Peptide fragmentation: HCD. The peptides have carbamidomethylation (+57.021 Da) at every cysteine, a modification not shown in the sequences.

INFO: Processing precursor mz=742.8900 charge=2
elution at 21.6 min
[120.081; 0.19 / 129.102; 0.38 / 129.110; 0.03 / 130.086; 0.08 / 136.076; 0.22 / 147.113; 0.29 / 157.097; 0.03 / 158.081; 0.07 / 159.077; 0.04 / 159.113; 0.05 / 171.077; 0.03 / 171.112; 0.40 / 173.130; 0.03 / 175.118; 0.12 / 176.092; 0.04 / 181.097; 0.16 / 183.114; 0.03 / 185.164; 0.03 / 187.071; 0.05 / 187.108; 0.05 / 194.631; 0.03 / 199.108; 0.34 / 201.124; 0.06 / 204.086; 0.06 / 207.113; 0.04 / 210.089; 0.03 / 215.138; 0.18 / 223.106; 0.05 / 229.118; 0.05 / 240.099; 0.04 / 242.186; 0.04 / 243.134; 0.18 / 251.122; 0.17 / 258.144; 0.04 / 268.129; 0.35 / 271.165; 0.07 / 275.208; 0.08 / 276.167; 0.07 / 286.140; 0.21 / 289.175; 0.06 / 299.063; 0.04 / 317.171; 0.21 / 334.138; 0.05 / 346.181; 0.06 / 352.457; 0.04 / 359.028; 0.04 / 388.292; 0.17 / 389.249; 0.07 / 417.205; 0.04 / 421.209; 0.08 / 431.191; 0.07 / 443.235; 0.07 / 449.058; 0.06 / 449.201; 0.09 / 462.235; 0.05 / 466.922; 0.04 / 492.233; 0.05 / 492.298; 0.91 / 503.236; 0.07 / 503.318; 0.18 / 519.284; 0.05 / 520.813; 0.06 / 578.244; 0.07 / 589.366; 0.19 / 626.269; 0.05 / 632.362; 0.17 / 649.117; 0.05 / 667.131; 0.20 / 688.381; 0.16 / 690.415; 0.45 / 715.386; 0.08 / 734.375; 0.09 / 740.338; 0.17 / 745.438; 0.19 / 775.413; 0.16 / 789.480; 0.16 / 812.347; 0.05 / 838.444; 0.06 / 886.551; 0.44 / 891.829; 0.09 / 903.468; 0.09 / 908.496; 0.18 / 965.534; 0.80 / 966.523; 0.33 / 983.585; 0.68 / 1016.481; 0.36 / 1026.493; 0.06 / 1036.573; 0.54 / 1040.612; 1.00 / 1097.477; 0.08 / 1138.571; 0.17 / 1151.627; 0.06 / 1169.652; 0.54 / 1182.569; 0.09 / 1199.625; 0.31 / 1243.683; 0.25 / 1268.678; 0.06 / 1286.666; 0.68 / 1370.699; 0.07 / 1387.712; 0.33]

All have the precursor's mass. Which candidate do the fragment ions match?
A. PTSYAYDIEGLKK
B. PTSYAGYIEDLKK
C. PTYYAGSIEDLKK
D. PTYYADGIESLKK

B, namely PTSYAGYIEDLKK. Totals of matched b and y ions: 12 for A, 16 for B, 11 for C and 7 for D.

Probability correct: 99%
Peak annotations: 129.102 y1-H2O; 130.086 y1-NH3; 136.076 imm(Y); 147.113 y1; 171.112 a2; 181.097 b2-H2O; 199.108 b2; 258.144 a3; 268.129 b3-H2O; 275.208 y2; 286.140 b3; 388.292 y3; 421.209 a4; 431.191 b4-H2O; 449.201 b4; 503.318 y4; 632.362 y5; 734.375 precursor-NH3^2; 745.438 y6; 908.496 y7; 965.534 y8; 1036.573 y9; 1097.477 b10; 1199.625 y10; 1286.666 y11; 1370.699 y12-NH3; 1387.712 y12